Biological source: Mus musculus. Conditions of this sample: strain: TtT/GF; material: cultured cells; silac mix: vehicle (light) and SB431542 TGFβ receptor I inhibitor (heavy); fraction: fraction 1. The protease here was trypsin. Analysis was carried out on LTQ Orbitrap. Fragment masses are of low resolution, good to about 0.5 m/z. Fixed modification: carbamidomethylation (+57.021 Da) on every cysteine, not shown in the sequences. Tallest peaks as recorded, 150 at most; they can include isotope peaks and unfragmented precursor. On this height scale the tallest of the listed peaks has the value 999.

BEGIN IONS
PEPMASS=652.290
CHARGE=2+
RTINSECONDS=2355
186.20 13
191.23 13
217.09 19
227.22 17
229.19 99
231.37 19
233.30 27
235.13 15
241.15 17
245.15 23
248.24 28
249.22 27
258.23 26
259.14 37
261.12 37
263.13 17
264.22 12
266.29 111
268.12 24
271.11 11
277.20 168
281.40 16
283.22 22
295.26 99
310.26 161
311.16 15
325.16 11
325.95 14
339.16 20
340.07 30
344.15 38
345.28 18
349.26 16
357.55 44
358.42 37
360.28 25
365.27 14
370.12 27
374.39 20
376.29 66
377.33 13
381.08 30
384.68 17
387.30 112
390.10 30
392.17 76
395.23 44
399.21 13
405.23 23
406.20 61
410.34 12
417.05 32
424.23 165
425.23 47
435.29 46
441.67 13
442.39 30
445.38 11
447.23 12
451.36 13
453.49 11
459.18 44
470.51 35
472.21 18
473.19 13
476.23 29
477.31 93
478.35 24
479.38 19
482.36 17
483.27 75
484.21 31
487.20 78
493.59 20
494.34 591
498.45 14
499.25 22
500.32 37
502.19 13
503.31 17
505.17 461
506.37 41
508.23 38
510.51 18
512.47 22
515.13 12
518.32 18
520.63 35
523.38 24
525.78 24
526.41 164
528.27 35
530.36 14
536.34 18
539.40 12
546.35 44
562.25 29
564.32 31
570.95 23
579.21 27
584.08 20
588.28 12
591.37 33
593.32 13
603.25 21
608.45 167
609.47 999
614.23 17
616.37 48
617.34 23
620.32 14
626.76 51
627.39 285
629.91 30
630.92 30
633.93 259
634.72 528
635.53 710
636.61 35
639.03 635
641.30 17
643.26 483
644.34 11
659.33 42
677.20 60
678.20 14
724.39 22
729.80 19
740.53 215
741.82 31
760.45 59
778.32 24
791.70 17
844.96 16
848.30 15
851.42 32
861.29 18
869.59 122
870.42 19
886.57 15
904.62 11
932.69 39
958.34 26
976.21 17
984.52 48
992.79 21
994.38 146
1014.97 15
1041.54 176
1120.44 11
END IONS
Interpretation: FDGDELTTDER(+6.02), probability 99%
Chemical formula: C47[13C]6H80N14O24
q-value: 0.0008
Species: Mus musculus
Neutral mass: 1302.565 Da
Fragment matches:
| m/z | ion |
|---|---|
| 245.15 | b2-H2O |
| 310.26 | y2 |
| 526.41 | y4 |
| 546.35 | b5-H2O |
| 564.32 | b5 |
| 627.39 | y5 |
| 643.26 | p-H2O++ |
| 659.33 | b6-H2O |
| 740.53 | y6 |
| 760.45 | b7-H2O |
| 778.32 | b7 |
| 869.59 | y7 |
| 870.42 | y7 M+1 |
| 984.52 | y8 |
| 994.38 | b9 |
| 1041.54 | y9 |